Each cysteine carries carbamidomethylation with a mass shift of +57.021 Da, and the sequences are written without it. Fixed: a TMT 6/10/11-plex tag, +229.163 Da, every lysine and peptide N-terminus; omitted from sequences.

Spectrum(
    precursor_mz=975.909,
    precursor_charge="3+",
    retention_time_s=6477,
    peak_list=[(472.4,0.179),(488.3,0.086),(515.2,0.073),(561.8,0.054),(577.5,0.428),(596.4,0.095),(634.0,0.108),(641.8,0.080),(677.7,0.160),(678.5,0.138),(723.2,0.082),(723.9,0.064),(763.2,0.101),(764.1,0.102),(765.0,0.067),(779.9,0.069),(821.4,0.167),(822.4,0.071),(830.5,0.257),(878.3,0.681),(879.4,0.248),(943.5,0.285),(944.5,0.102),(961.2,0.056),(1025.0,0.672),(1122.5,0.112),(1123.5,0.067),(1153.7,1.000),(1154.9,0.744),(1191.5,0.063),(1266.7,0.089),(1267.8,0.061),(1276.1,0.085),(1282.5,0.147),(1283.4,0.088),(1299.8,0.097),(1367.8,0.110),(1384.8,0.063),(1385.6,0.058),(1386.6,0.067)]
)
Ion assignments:
943.5: y4
472.4: y4++
1153.7: y6
577.5: y6++
1266.7: y7
634.0: y7++
1367.8: y8
1025.0: y13++
515.2: b3
763.2: b5
878.3: b6
1122.5: b8
561.8: b8++
1282.5: b9
641.8: b9++
723.2: b10++
779.9: b11++
830.5: b12++
1276.1: b18++
821.4: b12-H2O++
488.3: b7++ or y9-H2O+++
879.4: b6 isotope
944.5: y4 isotope
1123.5: b8 isotope
1267.8: y7 isotope
1283.4: b9 isotope
Call: VSVTFDPFCYLTLPLPLKK, 0.99
Mods: only the fixed ones | Elemental formula: C132[13C]12H228N25[15N]3O33S | Calculated mass: 2924.7058 Da | Protein match: Ubiquitin carboxyl-terminal hydrolase 4 (Usp4, P35123) | Observed mass: 2924.705 Da

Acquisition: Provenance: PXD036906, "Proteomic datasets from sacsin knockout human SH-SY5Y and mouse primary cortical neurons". Organism: Mus musculus. The peptides come from proteins digested with trypsin. Fragmentation was done with CID. Fragments were measured at unit resolution, so match them within 0.5 m/z.